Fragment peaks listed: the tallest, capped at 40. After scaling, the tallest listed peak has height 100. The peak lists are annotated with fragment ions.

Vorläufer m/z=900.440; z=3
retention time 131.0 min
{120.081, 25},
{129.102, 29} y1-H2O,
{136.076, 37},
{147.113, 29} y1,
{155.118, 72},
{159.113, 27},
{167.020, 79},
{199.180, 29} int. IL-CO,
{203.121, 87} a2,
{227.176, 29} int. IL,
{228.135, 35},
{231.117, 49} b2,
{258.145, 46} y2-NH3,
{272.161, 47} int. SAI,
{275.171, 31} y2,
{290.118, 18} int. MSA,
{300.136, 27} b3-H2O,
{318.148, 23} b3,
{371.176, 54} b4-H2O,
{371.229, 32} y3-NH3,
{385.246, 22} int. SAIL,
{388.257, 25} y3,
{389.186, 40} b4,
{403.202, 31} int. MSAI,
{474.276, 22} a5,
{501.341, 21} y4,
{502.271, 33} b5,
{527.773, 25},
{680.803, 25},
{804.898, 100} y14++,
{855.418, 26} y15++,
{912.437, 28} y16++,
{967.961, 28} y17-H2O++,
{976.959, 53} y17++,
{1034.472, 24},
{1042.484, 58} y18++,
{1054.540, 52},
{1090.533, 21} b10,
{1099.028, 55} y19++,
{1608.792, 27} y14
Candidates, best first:
  VMSAILMENTPGSENHEDIELLQK selected as M+1 (prob. 90%)
Matched intensity: 74%; Cleavages seen: 13 of 23; Organism: Homo sapiens

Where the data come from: Sample: Homo sapiens. Experimental condition: material: prostate tissue, formalin-fixed paraffin-embedded; method: Super-SILAC spike-in standard, SAX fractionation, Q Exactive; extract: whole cell protein extract, FASP digest. Proteins were proteolysed with trypsin. Fragmentation = HCD.